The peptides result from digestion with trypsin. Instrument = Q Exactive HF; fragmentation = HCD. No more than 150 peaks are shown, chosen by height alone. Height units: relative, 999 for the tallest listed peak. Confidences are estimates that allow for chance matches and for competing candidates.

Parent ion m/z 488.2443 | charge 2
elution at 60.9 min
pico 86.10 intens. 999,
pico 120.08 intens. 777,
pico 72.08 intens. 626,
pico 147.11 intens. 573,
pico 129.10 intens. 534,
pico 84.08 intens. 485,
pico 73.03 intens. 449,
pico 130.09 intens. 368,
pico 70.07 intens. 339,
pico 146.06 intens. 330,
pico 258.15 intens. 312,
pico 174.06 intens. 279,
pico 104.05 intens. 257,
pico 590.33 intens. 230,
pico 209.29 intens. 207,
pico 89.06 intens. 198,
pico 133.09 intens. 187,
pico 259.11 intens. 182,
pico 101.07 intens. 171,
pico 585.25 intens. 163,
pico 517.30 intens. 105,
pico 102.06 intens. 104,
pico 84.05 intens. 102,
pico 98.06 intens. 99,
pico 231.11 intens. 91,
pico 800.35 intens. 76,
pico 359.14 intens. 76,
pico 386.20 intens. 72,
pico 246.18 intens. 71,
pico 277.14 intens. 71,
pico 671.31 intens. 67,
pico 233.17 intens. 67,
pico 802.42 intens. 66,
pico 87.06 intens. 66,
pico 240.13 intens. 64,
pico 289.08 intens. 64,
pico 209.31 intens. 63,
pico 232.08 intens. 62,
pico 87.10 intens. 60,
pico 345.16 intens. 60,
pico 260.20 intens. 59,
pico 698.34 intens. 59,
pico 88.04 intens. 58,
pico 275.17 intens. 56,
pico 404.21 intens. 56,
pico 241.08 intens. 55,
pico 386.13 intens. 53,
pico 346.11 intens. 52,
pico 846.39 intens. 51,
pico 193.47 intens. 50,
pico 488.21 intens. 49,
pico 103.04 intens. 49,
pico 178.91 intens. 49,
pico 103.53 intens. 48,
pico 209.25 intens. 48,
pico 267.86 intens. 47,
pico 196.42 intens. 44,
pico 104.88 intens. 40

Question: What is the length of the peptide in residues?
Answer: The peptide has 8 residues.

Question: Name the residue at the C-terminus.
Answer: It is lysine (K).

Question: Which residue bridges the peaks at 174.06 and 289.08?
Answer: The observed gap, 115.02, agrees with the residue mass of aspartate (D), 115.03.

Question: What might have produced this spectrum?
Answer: (+42.01)-MDGIIEQK [high]

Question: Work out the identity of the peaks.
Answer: E-18 immonium at 84.05, K-17 immonium at 84.08, L/I immonium at 86.10, L/I immonium iso1 at 87.10, D immonium at 88.04, Q immonium at 101.07, E immonium at 102.06, M immonium at 104.05, y_1-18 at 129.10, y_1-17 at 130.09, a_1 at 146.06, y_1 at 147.11, b_1 at 174.06, y_2-17 at 258.15, y_2 at 275.17, b_2 at 289.08, b_3 at 346.11, y_3-18 at 386.20, y_3 at 404.21, y_4 at 517.30